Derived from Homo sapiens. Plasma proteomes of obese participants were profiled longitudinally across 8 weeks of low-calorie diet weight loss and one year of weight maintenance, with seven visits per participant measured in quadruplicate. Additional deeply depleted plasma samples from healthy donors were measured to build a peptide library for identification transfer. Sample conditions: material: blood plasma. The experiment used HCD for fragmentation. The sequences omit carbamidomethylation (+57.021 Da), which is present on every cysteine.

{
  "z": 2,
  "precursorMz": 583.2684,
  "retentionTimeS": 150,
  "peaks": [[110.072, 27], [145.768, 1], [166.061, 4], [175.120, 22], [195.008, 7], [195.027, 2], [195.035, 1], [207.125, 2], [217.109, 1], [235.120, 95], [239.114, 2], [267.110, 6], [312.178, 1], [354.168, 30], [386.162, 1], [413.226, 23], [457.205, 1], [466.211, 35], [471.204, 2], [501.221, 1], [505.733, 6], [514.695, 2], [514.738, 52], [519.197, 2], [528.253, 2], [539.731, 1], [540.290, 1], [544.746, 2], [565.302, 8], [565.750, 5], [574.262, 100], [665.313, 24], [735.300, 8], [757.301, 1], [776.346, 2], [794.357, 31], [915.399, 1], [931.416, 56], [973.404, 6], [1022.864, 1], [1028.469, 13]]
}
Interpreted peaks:
175.120  y1
312.178  y2
413.226  y3
528.253  y4
665.313  y5
794.357  y6
931.416  y7
466.211  y7(2+)
1028.469  y8
514.738  y8(2+)
235.120  b2
501.221  b4
776.346  y6-H2O
457.205  y7-H2O(2+)
505.733  y8-H2O(2+)
217.109  b2-H2O
354.168  b3-H2O
735.300  b6-H2O
973.404  b8-H2O
207.125  a2
574.262  parent-H2O(2+)
239.114  internal TH
267.110  internal HE
519.197  internal HEHD
110.072  immonium H
Proposed sequence: HPHEHDTHR, probability 0.99
Modifications: none
Formula: C48H68N20O15
Mass error: +4.2 ppm
Protein: Histidine-rich glycoprotein (HRG, P04196)
Location: 370-378
Organism: Homo sapiens
Neutral mass: 1164.522 Da